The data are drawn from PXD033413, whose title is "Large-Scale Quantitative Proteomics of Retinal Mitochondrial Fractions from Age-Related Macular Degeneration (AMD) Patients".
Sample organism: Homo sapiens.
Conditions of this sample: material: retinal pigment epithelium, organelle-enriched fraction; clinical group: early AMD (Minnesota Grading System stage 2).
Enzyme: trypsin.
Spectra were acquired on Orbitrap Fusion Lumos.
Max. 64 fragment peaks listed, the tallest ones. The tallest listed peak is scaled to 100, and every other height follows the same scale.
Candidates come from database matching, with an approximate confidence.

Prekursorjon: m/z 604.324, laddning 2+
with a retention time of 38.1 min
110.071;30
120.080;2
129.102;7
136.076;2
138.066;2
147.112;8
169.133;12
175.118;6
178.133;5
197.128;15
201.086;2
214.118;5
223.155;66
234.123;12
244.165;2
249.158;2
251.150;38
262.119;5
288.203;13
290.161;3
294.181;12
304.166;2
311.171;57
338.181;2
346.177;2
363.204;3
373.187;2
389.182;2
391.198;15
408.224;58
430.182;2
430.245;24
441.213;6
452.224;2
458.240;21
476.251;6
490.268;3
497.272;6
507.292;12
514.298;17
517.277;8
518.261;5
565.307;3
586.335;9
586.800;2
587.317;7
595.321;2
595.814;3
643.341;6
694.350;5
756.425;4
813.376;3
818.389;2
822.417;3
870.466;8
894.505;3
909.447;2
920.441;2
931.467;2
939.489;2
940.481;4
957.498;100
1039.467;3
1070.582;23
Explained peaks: 175.118 -> y1 +R, 288.203 -> y2 +L, 514.298 -> y4 +PE, 643.341 -> y5 +E, 756.425 -> y6 +L, 870.466 -> y7 +N, 957.498 -> y8 +S, 1070.582 -> y9 +I, 251.150 -> b2 +HI, 338.181 -> b3 +S, 452.224 -> b4 +N, 565.307 -> b5 +L, 694.350 -> b6 +E, 920.441 -> b8 +PE, 497.272 -> y4-17, 939.489 -> y8-18, 940.481 -> y8-17, 223.155 -> a2, 595.321 -> precursor-18^2, 595.814 -> precursor-17^2, 110.071 -> imm H
Likeliest peptide: HISNLEPELR
Reliability: 99%
Modified residues: none; From protein: Sideroflexin-3 (SFXN3, Q9BWM7); Location: 293-302; Protein's organism: Homo sapiens; Termini: one end was not made by the enzyme